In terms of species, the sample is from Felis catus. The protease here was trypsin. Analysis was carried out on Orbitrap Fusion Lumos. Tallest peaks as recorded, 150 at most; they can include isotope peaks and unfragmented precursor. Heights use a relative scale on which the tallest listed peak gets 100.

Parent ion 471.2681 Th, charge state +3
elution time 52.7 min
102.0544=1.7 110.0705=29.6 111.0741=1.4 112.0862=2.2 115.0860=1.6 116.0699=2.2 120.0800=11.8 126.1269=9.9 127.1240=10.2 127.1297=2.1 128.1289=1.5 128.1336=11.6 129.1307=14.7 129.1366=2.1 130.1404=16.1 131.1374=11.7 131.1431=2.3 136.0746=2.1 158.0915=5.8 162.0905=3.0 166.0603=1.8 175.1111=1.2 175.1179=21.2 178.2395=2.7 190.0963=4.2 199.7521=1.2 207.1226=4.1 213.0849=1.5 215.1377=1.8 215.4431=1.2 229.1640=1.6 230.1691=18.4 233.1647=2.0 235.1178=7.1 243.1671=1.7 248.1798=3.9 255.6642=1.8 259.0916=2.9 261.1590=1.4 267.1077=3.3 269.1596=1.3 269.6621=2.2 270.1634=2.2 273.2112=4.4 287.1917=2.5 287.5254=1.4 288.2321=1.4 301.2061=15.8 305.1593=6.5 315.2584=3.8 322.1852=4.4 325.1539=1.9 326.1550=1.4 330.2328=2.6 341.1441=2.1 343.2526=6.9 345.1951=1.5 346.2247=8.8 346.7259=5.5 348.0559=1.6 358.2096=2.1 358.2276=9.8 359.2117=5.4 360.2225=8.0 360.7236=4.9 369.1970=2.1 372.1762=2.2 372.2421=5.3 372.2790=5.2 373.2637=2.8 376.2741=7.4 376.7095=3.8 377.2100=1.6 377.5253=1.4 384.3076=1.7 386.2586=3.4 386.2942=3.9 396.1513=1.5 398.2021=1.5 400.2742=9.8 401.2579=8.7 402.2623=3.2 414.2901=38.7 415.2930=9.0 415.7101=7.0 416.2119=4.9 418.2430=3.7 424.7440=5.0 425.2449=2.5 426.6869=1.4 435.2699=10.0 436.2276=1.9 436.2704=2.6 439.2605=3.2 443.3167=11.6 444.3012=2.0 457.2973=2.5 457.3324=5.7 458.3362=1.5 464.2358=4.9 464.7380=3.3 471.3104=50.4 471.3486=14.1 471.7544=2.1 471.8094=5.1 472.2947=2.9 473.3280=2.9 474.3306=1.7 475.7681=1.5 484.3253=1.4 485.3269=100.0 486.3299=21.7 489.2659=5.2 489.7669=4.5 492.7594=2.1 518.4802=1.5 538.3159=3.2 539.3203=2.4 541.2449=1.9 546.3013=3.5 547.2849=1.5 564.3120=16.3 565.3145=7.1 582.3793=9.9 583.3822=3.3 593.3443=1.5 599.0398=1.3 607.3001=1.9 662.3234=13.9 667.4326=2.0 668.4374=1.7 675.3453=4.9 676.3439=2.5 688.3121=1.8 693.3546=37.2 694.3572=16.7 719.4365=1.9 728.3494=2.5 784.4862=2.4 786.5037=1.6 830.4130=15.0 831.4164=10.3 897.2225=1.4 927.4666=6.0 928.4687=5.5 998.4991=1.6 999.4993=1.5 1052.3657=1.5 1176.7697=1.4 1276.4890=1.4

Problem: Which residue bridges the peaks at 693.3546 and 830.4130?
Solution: The peaks are 137.0584 apart, matching histidine (H) with residue mass 137.0589.

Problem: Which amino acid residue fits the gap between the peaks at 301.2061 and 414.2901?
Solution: Gap of 113.0840 observed, consistent with residue mass 113.0841 for leucine or isoleucine (L/I).

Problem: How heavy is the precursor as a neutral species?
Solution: That works out to 1410.782 Da: (m/z − 1.00728) × 3.

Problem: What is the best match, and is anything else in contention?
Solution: (tmt)-ALAPHEELFR (confidence 0.99)

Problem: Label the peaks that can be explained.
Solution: 485.3269 = b3 | 414.2901 = b2 | 693.3546 = y5 | 110.0705 = imm. H | 486.3299 = b3 isotope | 175.1179 = y1 | 230.1691 = tag ion | 694.3572 = y5 isotope | 564.3120 = y4 | 130.1404 = reporter | 301.2061 = b1 | 830.4130 = y6 | 129.1307 = reporter | 120.0800 = imm. F | 131.1374 = reporter | 128.1336 = reporter | 831.4164 = y6 isotope | 127.1240 = reporter | 435.2699 = y3 | 126.1269 = reporter | 582.3793 = b4 | 415.2930 = b2 isotope | 360.2225 = b5++ | 565.3145 = y4 isotope | 235.1178 = int. PH | 415.7101 = y6++ | 305.1593 = y2-NH3 | 927.4666 = y7 | 158.0915 = y1-NH3 | 457.3324 = a3 | 928.4687 = y7 isotope | 489.2659 = b7++ | 424.7440 = b6++ | 416.2119 = y6++ isotope | 360.7236 = b5++ isotope | 675.3453 = y5-H2O | 464.2358 = y7++ | 489.7669 = b7++ isotope | 273.2112 = a1 | 322.1852 = y2 | 207.1226 = int. PH-CO | 386.2942 = a2 | 418.2430 = y3-NH3 | 546.3013 = y4-H2O | 464.7380 = y7++ isotope | 267.1077 = int. HE | 583.3822 = b4 isotope | 259.0916 = int. EE | 436.2704 = y3 isotope | 425.2449 = b6++ isotope | 676.3439 = y5-H2O isotope | 131.1431 = reporter | 372.1762 = int. EEL | 112.0862 = imm. R-NH3 | 129.1366 = reporter | 127.1297 = reporter | 233.1647 = int. LF-CO | 719.4365 = b5 | 102.0544 = imm. E | 998.4991 = y8 | 458.3362 = a3 isotope | 396.1513 = int. HEE | 128.1289 = reporter | 999.4993 = y8 isotope | 547.2849 = y4-NH3 | 111.0741 = imm. H isotope | 261.1590 = int. LF

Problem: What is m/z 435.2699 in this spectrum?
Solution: Ion y3 is the peak at m/z 435.2699: the last 3 residues (LFR), charge 1+.

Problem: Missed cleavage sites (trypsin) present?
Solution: None.

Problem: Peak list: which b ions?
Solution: b1, b2, b3, b4, b5, b6 and b7.

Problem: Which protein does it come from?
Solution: Evolutionarily conserved signaling intermediate in Toll pathway, mitochondrial (ECSIT, A0ABI7ZU16), residues 68 to 77.